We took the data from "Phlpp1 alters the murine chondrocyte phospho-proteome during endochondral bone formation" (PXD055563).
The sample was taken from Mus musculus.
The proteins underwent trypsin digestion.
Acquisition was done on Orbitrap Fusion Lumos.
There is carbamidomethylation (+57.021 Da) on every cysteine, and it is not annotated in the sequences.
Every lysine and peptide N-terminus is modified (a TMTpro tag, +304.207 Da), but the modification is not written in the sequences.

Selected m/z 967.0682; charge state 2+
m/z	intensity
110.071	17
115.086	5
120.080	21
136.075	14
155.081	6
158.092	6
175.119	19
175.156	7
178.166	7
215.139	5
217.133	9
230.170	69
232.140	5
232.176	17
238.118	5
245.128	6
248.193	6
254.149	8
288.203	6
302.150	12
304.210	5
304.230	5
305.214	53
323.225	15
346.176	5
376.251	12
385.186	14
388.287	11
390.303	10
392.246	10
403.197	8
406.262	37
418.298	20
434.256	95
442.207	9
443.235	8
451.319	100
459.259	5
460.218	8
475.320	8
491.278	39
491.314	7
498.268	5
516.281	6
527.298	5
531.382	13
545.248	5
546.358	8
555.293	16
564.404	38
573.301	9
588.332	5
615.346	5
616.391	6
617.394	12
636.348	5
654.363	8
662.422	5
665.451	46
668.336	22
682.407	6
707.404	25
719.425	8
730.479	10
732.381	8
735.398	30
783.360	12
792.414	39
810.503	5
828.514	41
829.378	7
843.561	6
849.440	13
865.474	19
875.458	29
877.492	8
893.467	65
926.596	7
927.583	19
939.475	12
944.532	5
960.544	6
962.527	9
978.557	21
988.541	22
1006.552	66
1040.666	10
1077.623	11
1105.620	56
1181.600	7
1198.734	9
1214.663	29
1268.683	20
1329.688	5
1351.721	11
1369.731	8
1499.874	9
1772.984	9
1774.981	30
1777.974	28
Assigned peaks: {"451.319": "y1 +K", "564.404": "y2 +I", "665.451": "y3 +T", "828.514": "y4 +Y", "927.583": "y5 +V", "1040.666": "y6 +L", "1198.734": "y8 +GT", "1499.874": "y11 +GPF", "434.256": "b1 +E", "491.278": "b2 +G", "588.332": "b3 +P", "735.398": "b4 +F", "792.414": "b5 +G", "893.467": "b6 +T", "1006.552": "b7 +L", "1105.620": "b8 +V", "1268.683": "b9 +Y", "1369.731": "b10 +T", "810.503": "y4-H2O", "875.458": "b6-H2O", "988.541": "b7-H2O", "1351.721": "b10-H2O", "406.262": "a1", "707.404": "a4", "865.474": "a6", "978.557": "a7", "1077.623": "a8", "155.081": "int(GP)", "215.139": "int(TL)", "217.133": "int(PF-CO)", "245.128": "int(PF)", "302.150": "int(GPF)", "403.197": "int(PFGT)", "516.281": "int(PFGTL)", "615.346": "int(PFGTLV)", "120.080": "F immonium", "136.075": "Y immonium", "305.214": "whole tag"}
Assignment: EGPFGTLVYTIK (99%)
Modified residues: only the fixed ones
Molecular formula: C79[13C]14H147N15[15N]4O24
Calculated mass: 1932.1217 Da
Precursor error: +0.1 ppm
Bond coverage: 11 of 11
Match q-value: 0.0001
Protein match: Metalloproteinase inhibitor 3 (Timp3, P39876)
Position in protein: 54-65
Taxon: Mus musculus
Neutral mass: 1932.122 Da
Probably mixed in: AVAALLTIPEAEK, 2+, precursor 967.59. Ions: b2 475.320, b3 546.358, b4 617.394, b5 730.479, b6 843.561, y5 877.492